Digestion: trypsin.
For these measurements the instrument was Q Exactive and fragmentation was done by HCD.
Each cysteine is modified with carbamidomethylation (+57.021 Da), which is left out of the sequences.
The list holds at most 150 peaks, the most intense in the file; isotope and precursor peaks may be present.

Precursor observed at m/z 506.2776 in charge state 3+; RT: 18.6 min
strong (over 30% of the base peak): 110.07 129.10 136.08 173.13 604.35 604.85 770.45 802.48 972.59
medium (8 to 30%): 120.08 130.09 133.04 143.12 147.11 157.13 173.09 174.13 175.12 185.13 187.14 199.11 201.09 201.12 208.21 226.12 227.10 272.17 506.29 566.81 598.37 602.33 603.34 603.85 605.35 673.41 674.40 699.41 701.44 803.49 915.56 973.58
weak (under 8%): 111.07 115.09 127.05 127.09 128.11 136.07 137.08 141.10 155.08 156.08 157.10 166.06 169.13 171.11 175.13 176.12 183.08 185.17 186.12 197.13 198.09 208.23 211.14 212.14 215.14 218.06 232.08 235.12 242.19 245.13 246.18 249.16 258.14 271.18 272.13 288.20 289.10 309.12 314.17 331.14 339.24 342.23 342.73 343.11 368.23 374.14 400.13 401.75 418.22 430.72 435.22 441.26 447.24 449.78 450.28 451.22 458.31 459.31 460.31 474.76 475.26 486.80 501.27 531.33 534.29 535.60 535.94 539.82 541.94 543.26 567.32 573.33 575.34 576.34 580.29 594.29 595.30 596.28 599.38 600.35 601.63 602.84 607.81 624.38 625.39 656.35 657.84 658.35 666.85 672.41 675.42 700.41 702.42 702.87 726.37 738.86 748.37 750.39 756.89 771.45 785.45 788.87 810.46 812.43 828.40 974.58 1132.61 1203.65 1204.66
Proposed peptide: IAEACGITGIRVEK (tentative); else IAEACGITGLRVEK (tentative)
Mass alone cannot separate the I and L versions.
Neutral mass: 1515.811 Da
Marked peaks for the leading candidate: 129.10 is y1-18, 130.09 is y1-17, 133.04 is imm(C(cam)), 147.11 is y1, 157.13 is a2, 185.13 is b2, 258.14 is y2-18, 272.13 is int AEA, 289.10 is int ACG, 314.17 is b3, 331.14 is int CGI, 401.75 is y7(2+), 449.78 is y8-17(2+), 450.28 is y8-17(2+) M+1, 486.80 is y9(2+), 531.33 is y4, 566.81 is y10(2+), 567.32 is y10(2+) M+1, 602.33 is y11(2+), 602.84 is y11(2+) M+1, 603.34 is y11(2+) M+2, 657.84 is y12-18(2+), 658.35 is y12-18(2+) M+1, 666.85 is y12(2+), 701.44 is y6, 785.45 is y7-17, 802.48 is y7, 803.49 is y7 M+1, 915.56 is y8, 972.59 is y9, 1132.61 is y10, 1203.65 is y11, 1204.66 is y11 M+1